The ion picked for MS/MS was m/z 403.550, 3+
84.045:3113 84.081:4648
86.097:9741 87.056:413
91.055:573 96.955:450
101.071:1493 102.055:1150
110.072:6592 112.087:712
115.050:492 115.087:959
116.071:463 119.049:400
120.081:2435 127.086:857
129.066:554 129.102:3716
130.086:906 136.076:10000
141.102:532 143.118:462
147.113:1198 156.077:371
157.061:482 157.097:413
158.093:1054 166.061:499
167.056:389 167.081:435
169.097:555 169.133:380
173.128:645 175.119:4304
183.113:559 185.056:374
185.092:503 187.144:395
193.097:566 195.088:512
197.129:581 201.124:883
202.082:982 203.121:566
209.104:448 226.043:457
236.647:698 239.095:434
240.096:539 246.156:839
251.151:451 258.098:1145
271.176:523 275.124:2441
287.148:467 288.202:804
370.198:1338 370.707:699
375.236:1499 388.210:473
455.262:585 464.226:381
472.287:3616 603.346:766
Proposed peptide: HHIQGYPSIR isolated at M+1 0.90; alternatively SNVPAHVESLR 0.05
Different peptides fit this precursor.
Monoisotopic mass: 1206.6258 Da
Share of listed intensity explained: 62%
Measured neutral mass: 1207.628 Da (M+1 peak)
Explained peaks (first sequence):
mz,ion
84.045,imm(Q-17)
86.097,imm(L/I)
101.071,imm(Q)
110.072,imm(H)
112.087,imm(R-17)
136.076,imm(Y)
157.097,PS-28 internal
158.093,y1-17
167.081,PS-18 internal
173.128,SI-28 internal
175.119,y1
183.113,SI-18 internal
185.092,PS internal
201.124,SI internal
236.647,y4^2+
251.151,HI internal
271.176,y2-17
275.124,b2
287.148,b5^2+
288.202,y2
370.198,b3-18
375.236,y3
388.210,b3
455.262,y4-17
472.287,y4

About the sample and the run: Proteins were proteolysed with trypsin. Tandem mass spectra were obtained by HCD.